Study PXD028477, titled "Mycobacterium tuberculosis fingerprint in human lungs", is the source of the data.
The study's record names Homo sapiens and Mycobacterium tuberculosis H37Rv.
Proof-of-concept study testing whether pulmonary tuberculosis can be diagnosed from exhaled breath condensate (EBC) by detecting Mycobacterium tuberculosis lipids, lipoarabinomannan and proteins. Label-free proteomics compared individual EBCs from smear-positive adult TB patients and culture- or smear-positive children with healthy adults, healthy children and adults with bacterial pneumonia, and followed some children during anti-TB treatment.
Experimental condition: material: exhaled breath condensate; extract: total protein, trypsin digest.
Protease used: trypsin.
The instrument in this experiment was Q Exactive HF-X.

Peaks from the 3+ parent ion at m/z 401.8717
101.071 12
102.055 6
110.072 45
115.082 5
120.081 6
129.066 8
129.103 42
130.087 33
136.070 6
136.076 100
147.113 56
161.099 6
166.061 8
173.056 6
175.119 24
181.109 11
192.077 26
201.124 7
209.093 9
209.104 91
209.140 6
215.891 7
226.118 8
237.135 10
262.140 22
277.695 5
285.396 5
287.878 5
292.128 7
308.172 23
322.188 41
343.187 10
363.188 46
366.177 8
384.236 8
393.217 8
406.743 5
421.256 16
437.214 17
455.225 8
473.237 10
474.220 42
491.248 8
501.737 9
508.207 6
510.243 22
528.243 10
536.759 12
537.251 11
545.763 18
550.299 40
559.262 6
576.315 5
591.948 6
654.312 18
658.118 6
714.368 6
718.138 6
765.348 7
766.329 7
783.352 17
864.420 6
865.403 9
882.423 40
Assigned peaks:
- imm(Q), 101.07
- imm(E), 102.06
- imm(H), 110.07
- y1-H2O, 129.10
- y1-NH3, 130.09
- imm(Y), 136.08
- y1, 147.11
- internal AH-CO, 181.11
- internal AH, 209.10
- internal HV-CO, 209.14
- internal HV, 237.14
- y2, 262.14
- internal YQ, 292.13
- internal AHV, 308.17
- b3, 322.19
- y3, 363.19
- internal HVE, 366.18
- b4, 421.26
- internal AHVE, 437.21
- y4-H2O, 473.24
- y4-NH3, 474.22
- y4, 491.25
- internal YQTD, 508.21
- y8++, 510.24
- y9-H2O++, 536.76
- y9-NH3++, 537.25
- y9++, 545.76
- b5, 550.30
- y5, 654.31
- y6-H2O, 765.35
- y6-NH3, 766.33
- y6, 783.35
- y7-NH3, 865.40
- y7, 882.42
Candidate sequences:
- IAHVEYQTDK: 0.99
Mods: none
Monoisotopic mass: 1202.5932 Da
Mass error: +0.1 ppm
Matched intensity: 78%
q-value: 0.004
From protein: Elongation factor Tu (tuf, P9WNN1)
Residues: 67-76
Species: Mycobacterium tuberculosis
Neutral mass: 1202.593 Da
Cleavage: one end was not made by the enzyme